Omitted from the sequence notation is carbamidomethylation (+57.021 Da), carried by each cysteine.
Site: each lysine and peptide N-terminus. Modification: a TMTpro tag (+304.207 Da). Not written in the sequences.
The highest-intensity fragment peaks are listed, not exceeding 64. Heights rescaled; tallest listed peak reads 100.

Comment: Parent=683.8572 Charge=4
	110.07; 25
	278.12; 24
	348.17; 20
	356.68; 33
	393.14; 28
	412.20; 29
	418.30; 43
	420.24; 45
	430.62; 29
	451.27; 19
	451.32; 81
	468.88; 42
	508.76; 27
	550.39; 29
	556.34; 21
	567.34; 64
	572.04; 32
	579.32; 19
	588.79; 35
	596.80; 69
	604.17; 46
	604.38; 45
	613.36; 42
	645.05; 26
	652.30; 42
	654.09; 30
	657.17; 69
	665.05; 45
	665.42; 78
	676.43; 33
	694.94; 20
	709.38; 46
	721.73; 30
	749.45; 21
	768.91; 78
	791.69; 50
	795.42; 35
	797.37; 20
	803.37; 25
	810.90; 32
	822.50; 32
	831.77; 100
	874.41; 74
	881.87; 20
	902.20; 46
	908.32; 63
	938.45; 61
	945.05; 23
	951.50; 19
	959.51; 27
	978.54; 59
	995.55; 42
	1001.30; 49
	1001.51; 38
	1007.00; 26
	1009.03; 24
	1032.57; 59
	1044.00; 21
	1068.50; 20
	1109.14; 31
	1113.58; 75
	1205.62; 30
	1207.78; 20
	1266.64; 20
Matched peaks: 451.32 -> y1 +K | 550.39 -> y2 +V | 665.42 -> y3 +D | 420.24 -> b1 +D
Peptide call: DQM[+15.9949]QQQLNDYEQLLDVK (fairly high)
Elemental formula: C105[13C]14H192N26[15N]4O40S; Monoisotopic mass: 2731.3984 Da; Error: +0.5 ppm; Backbone bonds with an ion: 4 of 16; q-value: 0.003; From protein: Lamin-B1 (LMNB1, P20700); Species: Homo sapiens

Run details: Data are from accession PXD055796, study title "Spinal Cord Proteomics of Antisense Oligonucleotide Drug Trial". Organism(s): Homo sapiens. The sample: run type: fraction series; material: spinal cord tissue; extract: high-pH reversed-phase peptide fraction; fraction: 56. Digestion protease: trypsin. Instrument: Orbitrap Astral; fragmentation: HCD.